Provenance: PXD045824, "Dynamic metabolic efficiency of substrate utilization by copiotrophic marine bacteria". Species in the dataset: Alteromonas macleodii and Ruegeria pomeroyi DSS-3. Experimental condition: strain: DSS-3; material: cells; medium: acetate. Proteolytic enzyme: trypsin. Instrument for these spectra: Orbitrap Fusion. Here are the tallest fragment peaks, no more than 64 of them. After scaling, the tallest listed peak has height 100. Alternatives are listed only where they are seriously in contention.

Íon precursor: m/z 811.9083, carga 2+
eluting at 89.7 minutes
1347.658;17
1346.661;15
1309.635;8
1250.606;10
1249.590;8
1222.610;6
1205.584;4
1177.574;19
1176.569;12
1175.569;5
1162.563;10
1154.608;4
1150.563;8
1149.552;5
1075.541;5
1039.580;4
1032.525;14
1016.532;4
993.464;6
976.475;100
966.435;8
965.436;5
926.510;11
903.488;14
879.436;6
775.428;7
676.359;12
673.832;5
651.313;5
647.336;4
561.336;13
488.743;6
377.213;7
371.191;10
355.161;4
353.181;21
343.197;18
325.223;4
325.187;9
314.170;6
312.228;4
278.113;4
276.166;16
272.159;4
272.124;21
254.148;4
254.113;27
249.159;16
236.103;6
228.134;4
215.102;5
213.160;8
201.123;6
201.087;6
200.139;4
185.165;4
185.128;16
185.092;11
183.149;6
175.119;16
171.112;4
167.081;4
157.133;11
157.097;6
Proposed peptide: LYPSSVPMTEELTR
Match probability: 99%
Competing matches: none found
Mods: none
Formula: C71H115N17O24S
Monoisotopic mass: 1621.8022 Da
Mass error: -0.1 ppm
Explained intensity: 42%
Bonds covered: 8 of 13
Protein match: ErfK/YbiS/YcfS/YnhG family protein (SPO2205, Q5LRC4)
Protein's organism: Ruegeria pomeroyi
Observed mass: 1621.802 Da
Residues whose order the peaks leave open: L1-Y2, P7-T9, E10-L12
Interpreted peaks:
* 976.475 = b9
* 254.113 = internal-PSS-H2O
* 272.124 = internal-PSS
* 1347.658 = b12
* 175.119 = y1
* 276.166 = y2
* 249.159 = a2
* 1346.661 = y12
* 371.191 = internal-PSSV
* 1162.563 = y10
* 1249.590 = y11
* 488.743 = y8^2
* 673.832 = y12^2
* 1075.541 = y9
* 647.336 = b6